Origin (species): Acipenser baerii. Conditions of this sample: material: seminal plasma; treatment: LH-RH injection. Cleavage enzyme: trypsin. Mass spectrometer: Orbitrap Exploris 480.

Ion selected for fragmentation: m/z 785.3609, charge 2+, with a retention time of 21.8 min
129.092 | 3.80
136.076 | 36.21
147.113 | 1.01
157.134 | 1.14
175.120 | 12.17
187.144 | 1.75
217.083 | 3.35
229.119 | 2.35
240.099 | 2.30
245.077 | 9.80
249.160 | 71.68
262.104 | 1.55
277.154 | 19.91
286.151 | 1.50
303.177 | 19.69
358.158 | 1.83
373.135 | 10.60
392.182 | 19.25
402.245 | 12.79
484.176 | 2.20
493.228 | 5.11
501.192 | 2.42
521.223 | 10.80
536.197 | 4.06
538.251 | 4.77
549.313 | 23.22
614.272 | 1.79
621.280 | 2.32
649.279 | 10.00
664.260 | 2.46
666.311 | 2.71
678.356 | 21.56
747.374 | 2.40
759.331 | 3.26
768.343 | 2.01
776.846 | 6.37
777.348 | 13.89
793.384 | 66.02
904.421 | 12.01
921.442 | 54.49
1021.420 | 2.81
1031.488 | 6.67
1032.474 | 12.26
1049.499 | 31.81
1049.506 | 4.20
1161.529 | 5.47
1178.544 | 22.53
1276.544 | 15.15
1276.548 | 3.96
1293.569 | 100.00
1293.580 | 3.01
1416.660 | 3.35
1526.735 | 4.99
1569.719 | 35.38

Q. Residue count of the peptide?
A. Length: 12 residues.

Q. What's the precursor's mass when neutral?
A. 1568.707 Da, where the mass equals 2 times (m/z − 1.00728).

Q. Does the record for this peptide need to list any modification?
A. Yes, the peptide bears deamidation on N7.

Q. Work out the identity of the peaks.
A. y10 1293.569, a2 249.160, y6 793.384, y7 921.442, Y immonium 136.076, p 1569.719, y8 1049.499, y4 549.313, y9 1178.544, y5 678.356, b2 277.154, y2 303.177, b3 392.182, y10-NH3 1276.544, b6 777.348, y3 402.245, y8-NH3 1032.474, y1 175.120, y7-NH3 904.421, b4 521.223, int. DEQ 373.135, b5 649.279, int. DE 245.077, y8-H2O 1031.488, p-NH3²⁺ 776.846, a4 493.228, int. DE-CO 217.083, b6-H2O 759.331, int. DEQQ 501.192, int. ID 229.119, int. IDE 358.158, y2-NH3 286.151

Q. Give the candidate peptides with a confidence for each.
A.
- YIDEQQN(deam)EFVQR (0.99)